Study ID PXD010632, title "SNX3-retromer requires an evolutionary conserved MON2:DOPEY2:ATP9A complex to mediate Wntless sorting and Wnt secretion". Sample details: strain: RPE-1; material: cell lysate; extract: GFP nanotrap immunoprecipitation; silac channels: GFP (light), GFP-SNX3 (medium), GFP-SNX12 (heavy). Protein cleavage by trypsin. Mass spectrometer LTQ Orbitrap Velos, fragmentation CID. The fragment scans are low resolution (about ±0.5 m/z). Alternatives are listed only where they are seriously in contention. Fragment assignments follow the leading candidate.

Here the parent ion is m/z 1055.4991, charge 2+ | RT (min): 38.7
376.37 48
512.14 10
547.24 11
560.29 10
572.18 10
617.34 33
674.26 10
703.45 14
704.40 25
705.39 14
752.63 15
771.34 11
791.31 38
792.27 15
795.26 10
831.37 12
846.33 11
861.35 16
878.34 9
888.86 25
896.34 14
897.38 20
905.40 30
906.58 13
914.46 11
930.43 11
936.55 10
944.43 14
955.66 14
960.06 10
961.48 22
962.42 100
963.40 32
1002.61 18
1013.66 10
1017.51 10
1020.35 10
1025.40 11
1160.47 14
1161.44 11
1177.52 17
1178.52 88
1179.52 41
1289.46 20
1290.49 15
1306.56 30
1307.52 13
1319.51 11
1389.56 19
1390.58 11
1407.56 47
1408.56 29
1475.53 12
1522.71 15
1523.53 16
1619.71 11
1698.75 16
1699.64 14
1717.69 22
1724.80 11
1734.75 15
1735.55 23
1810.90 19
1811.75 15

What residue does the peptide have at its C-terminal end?
It is lysine (K).

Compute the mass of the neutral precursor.
First m/z − 1.00728, then × 2: 2108.984 Da.

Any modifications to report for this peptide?
Reportable modification: yes; a SILAC label on K22.

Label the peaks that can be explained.
962.42 (y11), 1178.52 (y13), 376.37 (y4), 1407.56 (y15), 1179.52 (y13 isotope), 791.31 (y9), 617.34 (y7), 963.40 (y11 isotope), 1306.56 (y14), 905.40 (y10), 1408.56 (y15 isotope), 704.40 (y8 or y15++), 1717.69 (b18-NH3), 1810.90 (y19), 1389.56 (b14-NH3 or y15-H2O), 1177.52 (a12), 1523.53 (y16 isotope), 1522.71 (y16), 1734.75 (b18), 1811.75 (y19 isotope), 792.27 (y9 isotope), 1160.47 (y13-H2O), 944.43 (y11-H2O), 955.66 (y20++), 906.58 (y10 isotope), 1307.52 (y14 isotope), 1475.53 (b15-H2O), 1619.71 (y17-NH3 or a17), 914.46 (b9-H2O), 1319.51 (b13), 560.29 (y6)

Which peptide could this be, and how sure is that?
LSVSSNDTQESGNSSGPSPGAK[+4.0251]
P(correct): 99%

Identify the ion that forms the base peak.
It is y11 at m/z 962.42: the last 11 residues (GNSSGPSPGAK), charge 1+.